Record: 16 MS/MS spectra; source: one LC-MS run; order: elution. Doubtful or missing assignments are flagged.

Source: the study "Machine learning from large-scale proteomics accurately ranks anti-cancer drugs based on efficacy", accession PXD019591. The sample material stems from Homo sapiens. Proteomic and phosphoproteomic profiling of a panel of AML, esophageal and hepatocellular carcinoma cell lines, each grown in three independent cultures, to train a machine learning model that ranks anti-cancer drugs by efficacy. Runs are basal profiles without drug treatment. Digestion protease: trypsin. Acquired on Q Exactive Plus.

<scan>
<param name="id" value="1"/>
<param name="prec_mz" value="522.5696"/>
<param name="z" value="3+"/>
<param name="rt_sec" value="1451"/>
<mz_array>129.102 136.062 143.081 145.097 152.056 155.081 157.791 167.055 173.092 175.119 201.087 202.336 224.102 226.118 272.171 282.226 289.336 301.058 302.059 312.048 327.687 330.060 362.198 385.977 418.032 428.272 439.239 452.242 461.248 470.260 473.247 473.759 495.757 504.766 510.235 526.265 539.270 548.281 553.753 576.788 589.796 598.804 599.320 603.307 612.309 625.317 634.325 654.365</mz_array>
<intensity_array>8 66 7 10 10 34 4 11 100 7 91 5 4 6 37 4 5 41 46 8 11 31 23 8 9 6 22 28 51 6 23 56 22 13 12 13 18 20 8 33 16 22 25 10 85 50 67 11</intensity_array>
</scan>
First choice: AEATSSPTS[Phospho]PERPR
Confidence: 98%
Ion assignments:
mz,ion
173.092,a2
175.119,y1
201.087,b2
272.171,y2
327.687,y5^2+
362.198,y6-H3PO4^2+
428.272,y3
461.248,y8-H3PO4^2+
504.766,y9-H3PO4^2+
510.235,y8^2+
548.281,y10-H3PO4^2+
553.753,y9^2+
598.804,y11-H3PO4^2+
634.325,y12-H3PO4^2+
654.365,y5

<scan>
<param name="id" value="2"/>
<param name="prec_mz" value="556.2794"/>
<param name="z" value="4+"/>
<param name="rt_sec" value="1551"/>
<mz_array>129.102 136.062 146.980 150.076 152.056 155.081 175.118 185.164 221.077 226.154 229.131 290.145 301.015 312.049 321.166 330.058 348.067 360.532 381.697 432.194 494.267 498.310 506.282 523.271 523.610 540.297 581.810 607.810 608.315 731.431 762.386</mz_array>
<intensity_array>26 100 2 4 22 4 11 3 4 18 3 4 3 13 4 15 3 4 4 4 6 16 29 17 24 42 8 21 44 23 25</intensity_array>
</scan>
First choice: GGPKPGGGPGLST[Phospho]PGGHPKPPHR
Confidence: 85%
Alternative assignments: GGPKPGGGPGLS[Phospho]TPGGHPKPPHR, 5%
Ion assignments (first sequence):
mz,ion
155.081,int. GP
175.118,y1
226.154,int. PK
360.532,y10^3+
381.697,b10^2+
494.267,b6
506.282,y4
523.271,b13-H3PO4^2+
540.297,y10^2+
581.810,y11-H3PO4^2+
608.315,b8
731.431,y6
762.386,b10

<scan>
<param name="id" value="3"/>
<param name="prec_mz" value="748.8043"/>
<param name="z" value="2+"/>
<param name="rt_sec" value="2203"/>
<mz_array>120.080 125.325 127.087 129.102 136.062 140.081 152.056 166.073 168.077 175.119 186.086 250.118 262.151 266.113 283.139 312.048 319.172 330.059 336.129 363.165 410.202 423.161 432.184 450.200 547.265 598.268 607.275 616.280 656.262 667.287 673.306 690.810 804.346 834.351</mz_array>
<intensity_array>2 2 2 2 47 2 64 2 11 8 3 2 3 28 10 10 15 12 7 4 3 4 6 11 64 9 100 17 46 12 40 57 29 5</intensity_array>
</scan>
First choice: QGPPSQMGS[Phospho]PMGSR
Confidence: 90%
Ion assignments:
mz,ion
168.077,b2-H2O
175.119,y1
186.086,b2
262.151,y2
266.113,b3-NH3
283.139,b3
319.172,y3
363.165,b4-NH3
410.202,int. PPSQ
450.200,b5-NH3
547.265,y5
598.268,int. PPSQMG
607.275,y12-H3PO4^2+
616.280,y6-H3PO4
656.262,y12^2+
673.306,y7-H3PO4
804.346,y8-H3PO4

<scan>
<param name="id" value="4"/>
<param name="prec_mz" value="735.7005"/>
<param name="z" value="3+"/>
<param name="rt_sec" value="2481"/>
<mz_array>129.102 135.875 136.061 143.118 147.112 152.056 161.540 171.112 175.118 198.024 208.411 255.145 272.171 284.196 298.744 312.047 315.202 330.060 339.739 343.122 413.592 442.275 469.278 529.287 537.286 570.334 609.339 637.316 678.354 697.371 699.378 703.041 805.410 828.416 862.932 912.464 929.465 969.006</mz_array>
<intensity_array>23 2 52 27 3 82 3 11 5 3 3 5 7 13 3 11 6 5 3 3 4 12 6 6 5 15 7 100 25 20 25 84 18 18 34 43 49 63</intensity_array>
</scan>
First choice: GLLVDRPS[Phospho]ETKTEEQGIPR
Confidence: 80%
Alternative assignments: GLLVDRPSET[Phospho]KTEEQGIPR, 20%
Ion assignments (first sequence):
mz,ion
143.118,a2
171.112,b2
175.118,y1
255.145,y2-NH3
272.171,y2
284.196,b3
442.275,y4
529.287,y9^2+
570.334,y5
699.378,y6
703.041,prec-H3PO4^3+
805.410,y14-H3PO4^2+
828.416,y7
862.932,y15-H3PO4^2+
912.464,y16-H3PO4^2+
929.465,y8
969.006,y17-H3PO4^2+

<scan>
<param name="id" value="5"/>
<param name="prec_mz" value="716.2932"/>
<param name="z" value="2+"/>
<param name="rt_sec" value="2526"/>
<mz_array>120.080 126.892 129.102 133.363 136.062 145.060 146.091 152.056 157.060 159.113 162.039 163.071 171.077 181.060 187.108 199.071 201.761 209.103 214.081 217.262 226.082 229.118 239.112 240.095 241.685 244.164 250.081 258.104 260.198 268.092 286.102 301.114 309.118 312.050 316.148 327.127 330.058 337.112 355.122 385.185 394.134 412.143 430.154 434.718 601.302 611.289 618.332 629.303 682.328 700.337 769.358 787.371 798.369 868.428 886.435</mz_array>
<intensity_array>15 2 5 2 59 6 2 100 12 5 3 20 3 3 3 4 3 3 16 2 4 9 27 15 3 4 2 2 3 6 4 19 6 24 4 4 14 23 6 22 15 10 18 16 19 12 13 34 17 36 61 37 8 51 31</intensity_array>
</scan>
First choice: HTFSGVASVES[Phospho]SSG
Confidence: 60%
Alternative assignments: HTFSGVASVESS[Phospho]SG, 10%; HTFSGVASVESSS[Phospho]G, 10%
Ion assignments (first sequence):
mz,ion
120.080,Imm-F
145.060,y2-H2O
159.113,int. SV-CO
163.071,y2
187.108,int. SV
229.118,int. VE
239.112,b2
316.148,int. SVE
385.185,b8-H2O^2+
434.718,b9-H2O^2+
601.302,a6
611.289,b6-H2O
629.303,b6
682.328,b7-H2O
700.337,b7
769.358,b8-H2O
787.371,b8
868.428,b9-H2O
886.435,b9

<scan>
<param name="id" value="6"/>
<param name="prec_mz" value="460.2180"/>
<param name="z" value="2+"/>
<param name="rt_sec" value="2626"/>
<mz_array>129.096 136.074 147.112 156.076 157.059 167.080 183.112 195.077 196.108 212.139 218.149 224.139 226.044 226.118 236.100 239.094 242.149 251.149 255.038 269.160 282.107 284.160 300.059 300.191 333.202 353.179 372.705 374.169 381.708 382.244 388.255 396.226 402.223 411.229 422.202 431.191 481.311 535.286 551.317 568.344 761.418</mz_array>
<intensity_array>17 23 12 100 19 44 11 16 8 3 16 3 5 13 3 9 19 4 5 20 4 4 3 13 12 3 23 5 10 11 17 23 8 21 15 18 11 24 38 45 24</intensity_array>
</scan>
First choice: SS[Phospho]PSVLIH
Confidence: 50%
Alternative assignments: S[Phospho]SPSVLIH, 45%
Ion assignments (first sequence):
mz,ion
156.076,y1
157.059,b2-H3PO4
251.149,y2-H2O
255.038,b2
269.160,y2
284.160,int. PSV
300.191,int. SVL
333.202,y6^2+
382.244,y3
411.229,prec-H3PO4^2+
481.311,y4
568.344,y5

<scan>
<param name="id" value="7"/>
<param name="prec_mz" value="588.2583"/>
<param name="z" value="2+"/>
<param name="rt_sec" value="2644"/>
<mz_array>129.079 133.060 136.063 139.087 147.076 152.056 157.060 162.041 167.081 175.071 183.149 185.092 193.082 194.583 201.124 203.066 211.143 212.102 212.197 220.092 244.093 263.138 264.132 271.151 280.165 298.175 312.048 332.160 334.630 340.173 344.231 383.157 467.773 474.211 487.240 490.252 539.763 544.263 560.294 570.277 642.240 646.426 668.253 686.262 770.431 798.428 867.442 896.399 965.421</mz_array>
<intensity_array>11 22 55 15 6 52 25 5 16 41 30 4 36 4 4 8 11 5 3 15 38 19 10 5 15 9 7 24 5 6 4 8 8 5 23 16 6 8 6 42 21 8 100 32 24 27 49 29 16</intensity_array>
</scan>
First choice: RNS[Phospho]FTPLSSS
Confidence: 98%
Ion assignments:
mz,ion
175.071,y2-H2O
193.082,y2
271.151,b2
280.165,int. PLS-H2O
298.175,int. PLS
334.630,b5-H2O^2+
340.173,b3-H3PO4
383.157,b6-H2O^2+
487.240,b4-H3PO4
490.252,y5
668.253,b5-H2O
686.262,b5
798.428,b7-H3PO4
896.399,b7
965.421,b8-H2O

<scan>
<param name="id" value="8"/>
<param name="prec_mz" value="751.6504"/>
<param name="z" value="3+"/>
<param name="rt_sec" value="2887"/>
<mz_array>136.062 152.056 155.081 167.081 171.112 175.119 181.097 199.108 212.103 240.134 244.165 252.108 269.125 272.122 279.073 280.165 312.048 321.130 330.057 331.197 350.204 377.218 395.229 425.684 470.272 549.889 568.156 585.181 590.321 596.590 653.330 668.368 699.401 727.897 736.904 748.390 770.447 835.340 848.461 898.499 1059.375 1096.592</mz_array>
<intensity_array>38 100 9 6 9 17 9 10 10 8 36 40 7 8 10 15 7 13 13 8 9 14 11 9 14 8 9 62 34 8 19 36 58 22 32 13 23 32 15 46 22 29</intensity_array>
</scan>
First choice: NHS[Phospho]PS[Phospho]PPVT[Phospho]PTGAAPSLASPK
Confidence: 98%
Ion assignments:
mz,ion
171.112,int. PT-CO
181.097,int. PT-H2O
199.108,int. PT
240.134,int. AAP
244.165,y2
252.108,b2
279.073,int. T[Phospho]P
321.130,b3-H3PO4
331.197,y3
350.204,y7^2+
585.181,b5-H3PO4
590.321,y13-H3PO4^2+
699.401,y7
736.904,y16-H3PO4^2+
770.447,y8
898.499,y10
1059.375,b9-H3PO4
1096.592,y12

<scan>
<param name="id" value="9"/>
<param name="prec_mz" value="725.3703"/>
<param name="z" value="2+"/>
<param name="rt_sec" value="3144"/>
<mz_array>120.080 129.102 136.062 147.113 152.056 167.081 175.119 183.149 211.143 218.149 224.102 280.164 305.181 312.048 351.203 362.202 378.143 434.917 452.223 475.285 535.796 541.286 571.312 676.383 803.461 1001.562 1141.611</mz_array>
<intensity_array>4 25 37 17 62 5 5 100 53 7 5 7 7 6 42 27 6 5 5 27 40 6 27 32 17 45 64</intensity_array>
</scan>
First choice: PLAS[Phospho]PTNTLLGSAK
Confidence: 99%
Ion assignments:
mz,ion
129.102,y1-H2O
147.113,y1
183.149,a2
211.143,b2
218.149,y2
305.181,y3
351.203,b4-H3PO4
362.202,y4
475.285,y5
535.796,y11-H3PO4^2+
571.312,y12-H3PO4^2+
676.383,prec-H3PO4^2+
803.461,y8
1001.562,y10
1141.611,y12-H3PO4

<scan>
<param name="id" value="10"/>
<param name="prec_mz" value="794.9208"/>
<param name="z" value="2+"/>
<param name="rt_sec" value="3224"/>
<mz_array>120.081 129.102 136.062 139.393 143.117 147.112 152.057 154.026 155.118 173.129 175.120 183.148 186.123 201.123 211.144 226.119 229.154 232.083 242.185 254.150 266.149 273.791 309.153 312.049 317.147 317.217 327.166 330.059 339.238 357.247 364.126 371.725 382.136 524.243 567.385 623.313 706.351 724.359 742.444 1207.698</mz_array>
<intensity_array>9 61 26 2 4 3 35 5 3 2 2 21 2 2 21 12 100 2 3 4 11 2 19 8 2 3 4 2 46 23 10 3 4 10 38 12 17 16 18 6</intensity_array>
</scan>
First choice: IST[Phospho]PQTNTVPIKPL
Confidence: 85%
Alternative assignments: IS[Phospho]TPQTNTVPIKPL, 5%
Ion assignments (first sequence):
mz,ion
173.129,a2
201.123,b2
211.144,y2-H2O
229.154,y2
309.153,int. PQT-H2O
327.166,int. PQT
339.238,y3-H2O
357.247,y3
364.126,b3-H2O
382.136,b3
567.385,y5
724.359,b7-H3PO4
1207.698,y11

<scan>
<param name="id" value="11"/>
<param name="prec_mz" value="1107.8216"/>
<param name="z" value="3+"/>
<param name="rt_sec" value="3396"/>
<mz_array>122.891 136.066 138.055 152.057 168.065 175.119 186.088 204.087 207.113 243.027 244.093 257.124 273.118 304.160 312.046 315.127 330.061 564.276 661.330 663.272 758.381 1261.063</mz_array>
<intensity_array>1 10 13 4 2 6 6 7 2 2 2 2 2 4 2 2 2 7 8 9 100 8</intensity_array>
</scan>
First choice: AYDGAGQPSAAYLSMSQGAVANANST[Phospho]PPPYER
Confidence: 25%
Alternative assignments: AYDGAGQPSAAYLSMSQGAVANANS[Phospho]TPPPYER, 15%; AYDGAGQPS[Phospho]AAYLSMSQGAVANANSTPPPYER, 5%
Ion assignments (first sequence):
mz,ion
175.119,y1
186.088,int. GQ
207.113,a2
244.093,int. DGA
257.124,int. AGQ
273.118,int. SQG
304.160,y2
564.276,y4
661.330,y5
663.272,b7
758.381,y6

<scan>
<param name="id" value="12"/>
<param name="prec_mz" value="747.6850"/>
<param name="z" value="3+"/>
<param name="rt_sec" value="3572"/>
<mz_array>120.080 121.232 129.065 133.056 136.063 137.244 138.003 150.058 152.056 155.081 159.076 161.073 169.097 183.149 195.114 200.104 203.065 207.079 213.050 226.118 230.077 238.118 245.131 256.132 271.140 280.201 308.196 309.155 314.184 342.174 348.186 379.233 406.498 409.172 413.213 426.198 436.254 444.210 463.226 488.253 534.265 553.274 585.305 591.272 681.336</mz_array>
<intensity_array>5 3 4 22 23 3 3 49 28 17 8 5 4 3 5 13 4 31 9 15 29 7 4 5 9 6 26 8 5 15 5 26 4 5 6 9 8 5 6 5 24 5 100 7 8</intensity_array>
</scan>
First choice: GAAAAATGQPGTAPAGT[Phospho]PGAPPLAGM
Confidence: 85%
Ion assignments:
mz,ion
129.065,b2
150.058,y1
155.081,int. PG
159.076,int. TG
169.097,int. AP
195.114,int. PP
200.104,b3
207.079,y2
226.118,int. QP
271.140,b4
308.196,int. PPL
314.184,a5
342.174,b5
379.233,int. APPL
413.213,b6
436.254,int. PPLAG
488.253,y5
553.274,b8-H2O
585.305,y6
681.336,b9-H2O

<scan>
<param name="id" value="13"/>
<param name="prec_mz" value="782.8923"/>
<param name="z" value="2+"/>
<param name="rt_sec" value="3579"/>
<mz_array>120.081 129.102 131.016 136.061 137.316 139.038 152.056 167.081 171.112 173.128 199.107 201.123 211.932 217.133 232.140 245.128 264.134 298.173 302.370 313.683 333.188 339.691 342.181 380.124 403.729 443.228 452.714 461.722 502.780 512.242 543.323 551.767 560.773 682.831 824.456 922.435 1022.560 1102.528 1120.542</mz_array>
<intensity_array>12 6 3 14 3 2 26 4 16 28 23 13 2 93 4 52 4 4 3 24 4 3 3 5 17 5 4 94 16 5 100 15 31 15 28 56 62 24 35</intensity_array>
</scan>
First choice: SIPFPTPTT[Phospho]PLTGR
Confidence: 85%
Alternative assignments: SIPFPTPT[Phospho]TPLTGR, 10%
Ion assignments (first sequence):
mz,ion
120.081,Imm-F
171.112,int. PT-CO
173.128,a2
199.107,int. PT
201.123,b2
217.133,int. PF-CO
232.140,y2
245.128,int. PF
298.173,b3
333.188,y3
342.181,int. PFP
443.228,int. PFPT
452.714,y8-H2O^2+
461.722,y8^2+
512.242,y9^2+
543.323,y5
551.767,y10-H2O^2+
560.773,y10^2+
682.831,y12^2+
824.456,y8-H3PO4
922.435,y8
1022.560,y10-H3PO4
1102.528,y10-H2O
1120.542,y10

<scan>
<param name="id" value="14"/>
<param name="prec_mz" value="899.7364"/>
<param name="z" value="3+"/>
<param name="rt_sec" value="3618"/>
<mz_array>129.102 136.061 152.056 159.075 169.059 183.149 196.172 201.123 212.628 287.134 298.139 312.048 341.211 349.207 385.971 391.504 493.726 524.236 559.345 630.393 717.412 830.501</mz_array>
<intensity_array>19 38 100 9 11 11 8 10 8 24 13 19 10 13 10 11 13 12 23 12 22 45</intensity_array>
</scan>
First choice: TGQAGS[Phospho]LSGS[Phospho]PKPFS[Phospho]PQLSAPITTK
Confidence: 35%
Alternative assignments: TGQAGSLS[Phospho]GS[Phospho]PKPFS[Phospho]PQLSAPITTK, 35%; TGQAGS[Phospho]LS[Phospho]GSPKPFS[Phospho]PQLSAPITTK, 10%
Ion assignments (first sequence):
mz,ion
129.102,y1-H2O
159.075,b2
287.134,b3
349.207,y3
559.345,y5
717.412,y7
830.501,y8

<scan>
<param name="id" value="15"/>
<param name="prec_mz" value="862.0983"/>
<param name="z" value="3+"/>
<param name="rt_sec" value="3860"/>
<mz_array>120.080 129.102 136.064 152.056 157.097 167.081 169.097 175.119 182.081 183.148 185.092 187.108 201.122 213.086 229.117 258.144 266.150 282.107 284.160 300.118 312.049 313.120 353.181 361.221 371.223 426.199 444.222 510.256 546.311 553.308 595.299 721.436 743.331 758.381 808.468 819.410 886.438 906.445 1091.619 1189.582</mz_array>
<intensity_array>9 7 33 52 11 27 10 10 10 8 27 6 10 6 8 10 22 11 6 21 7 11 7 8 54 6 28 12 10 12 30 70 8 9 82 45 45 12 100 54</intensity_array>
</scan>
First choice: SGIGQPAFQPDSPLPSVSPALS[Phospho]PVR
Confidence: 90%
Ion assignments:
mz,ion
120.080,Imm-F
157.097,int. SP-CO
167.081,int. SP-H2O
169.097,int. PA
175.119,y1
185.092,int. SP
187.108,int. SV
213.086,int. PD
258.144,b3
266.150,int. PSV-H2O
282.107,int. PDS-H2O
284.160,int. PSV
300.118,int. PDS
361.221,y7-H3PO4^2+
426.199,b5-NH3
444.222,int. QPAF
510.256,int. PDSPL
546.311,y11-H3PO4^2+
595.299,y11^2+
721.436,y7-H3PO4
758.381,b8
808.468,y8-H3PO4
819.410,y7
886.438,b9
906.445,y8
1091.619,y11-H3PO4

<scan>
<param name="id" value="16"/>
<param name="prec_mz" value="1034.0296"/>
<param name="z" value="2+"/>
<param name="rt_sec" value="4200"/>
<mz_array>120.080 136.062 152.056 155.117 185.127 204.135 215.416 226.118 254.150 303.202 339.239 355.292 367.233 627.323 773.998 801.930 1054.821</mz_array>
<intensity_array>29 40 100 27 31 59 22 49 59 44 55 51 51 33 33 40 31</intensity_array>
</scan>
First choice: AISLPQLNQAAYDS[Phospho]LVVGK
Confidence: 30%
Alternative assignments: AIS[Phospho]LPQLNQAAYDSLVVGK, 25%
Ion assignments (first sequence):
mz,ion
185.127,b2
204.135,y2
254.150,b3-H2O
303.202,y3
367.233,b4-H2O